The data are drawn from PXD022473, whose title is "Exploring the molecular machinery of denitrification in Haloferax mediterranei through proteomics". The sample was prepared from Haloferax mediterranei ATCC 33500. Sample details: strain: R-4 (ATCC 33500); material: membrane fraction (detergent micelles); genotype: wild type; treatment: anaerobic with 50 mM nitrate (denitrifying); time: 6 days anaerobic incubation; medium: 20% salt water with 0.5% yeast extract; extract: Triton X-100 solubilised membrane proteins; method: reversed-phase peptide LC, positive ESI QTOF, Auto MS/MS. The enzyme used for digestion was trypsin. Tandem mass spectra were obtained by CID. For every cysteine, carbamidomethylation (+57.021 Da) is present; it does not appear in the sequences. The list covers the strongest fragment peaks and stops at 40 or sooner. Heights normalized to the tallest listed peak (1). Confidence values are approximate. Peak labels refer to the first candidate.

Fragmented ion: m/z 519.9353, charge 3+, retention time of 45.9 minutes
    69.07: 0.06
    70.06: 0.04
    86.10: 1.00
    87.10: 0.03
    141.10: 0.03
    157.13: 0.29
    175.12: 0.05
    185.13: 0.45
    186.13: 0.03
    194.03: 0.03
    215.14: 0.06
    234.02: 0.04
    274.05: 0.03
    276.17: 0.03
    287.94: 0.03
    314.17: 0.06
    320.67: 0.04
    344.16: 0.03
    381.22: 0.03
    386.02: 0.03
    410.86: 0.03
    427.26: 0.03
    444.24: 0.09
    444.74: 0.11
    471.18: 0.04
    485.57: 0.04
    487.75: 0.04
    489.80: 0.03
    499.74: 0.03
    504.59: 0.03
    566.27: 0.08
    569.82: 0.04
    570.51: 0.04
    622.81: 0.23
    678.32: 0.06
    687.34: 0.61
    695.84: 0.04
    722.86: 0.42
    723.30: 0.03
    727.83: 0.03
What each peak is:
- 175.12: y1 +R
- 444.24: y8 2+
- 566.27: y10 2+ +ED
- 622.81: y11 2+ +L
- 687.34: y12 2+ +E
- 722.86: y13 2+ +A
- 185.13: b2 +IA
- 314.17: b3 +E
- 427.26: b4 +L
- 678.32: y12-H2O 2+
- 157.13: a2
- 86.10: imm L/I
- 87.10: imm L/I isotope
Best candidate: IAELEDERDALAGR
Confidence: 90%
Mods: none; Chemical formula: C64H108N20O25; Monoisotopic mass: 1556.7794 Da; Intensity explained: 77%; Cleavages seen: 6 of 13; From protein: Actinobacteria/chloroflexi VLRF1 release factor domain-containing protein (HFX_2662, I3R7Y0); Protein positions: 15-28; Order not fixed by the main ion series: E5-D6, E7-G13